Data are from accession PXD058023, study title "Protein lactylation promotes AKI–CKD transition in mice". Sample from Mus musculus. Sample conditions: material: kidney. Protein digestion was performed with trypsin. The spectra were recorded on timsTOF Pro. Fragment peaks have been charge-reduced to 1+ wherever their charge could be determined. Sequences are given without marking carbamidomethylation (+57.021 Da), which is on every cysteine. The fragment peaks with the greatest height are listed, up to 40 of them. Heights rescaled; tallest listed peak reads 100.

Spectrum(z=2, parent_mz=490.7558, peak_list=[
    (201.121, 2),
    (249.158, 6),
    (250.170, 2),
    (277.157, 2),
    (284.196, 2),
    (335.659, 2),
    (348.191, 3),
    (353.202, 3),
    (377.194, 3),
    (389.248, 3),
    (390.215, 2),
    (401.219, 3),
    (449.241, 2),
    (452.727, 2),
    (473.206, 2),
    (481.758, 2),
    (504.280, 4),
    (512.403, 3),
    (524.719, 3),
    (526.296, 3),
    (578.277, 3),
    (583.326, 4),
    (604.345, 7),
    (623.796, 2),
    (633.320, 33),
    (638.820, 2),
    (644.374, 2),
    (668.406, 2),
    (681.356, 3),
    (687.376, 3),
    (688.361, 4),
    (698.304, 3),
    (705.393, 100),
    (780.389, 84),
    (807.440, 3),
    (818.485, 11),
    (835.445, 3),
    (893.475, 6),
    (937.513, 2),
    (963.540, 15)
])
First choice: SLFEDK[hydroxyisobutyryl]R
Confidence in the match: high
Molecular formula: C43H69N11O15
Calculated mass: 979.4975 Da
Share of listed intensity explained: 40%
Organism: Mus musculus
Observed mass: 979.497 Da
Peak labels: 389.248 -> y2; 504.280 -> y3; 633.320 -> y4; 780.389 -> y5; 893.475 -> y6; 201.121 -> b2; 348.191 -> b3; 481.758 -> precursor-H2O++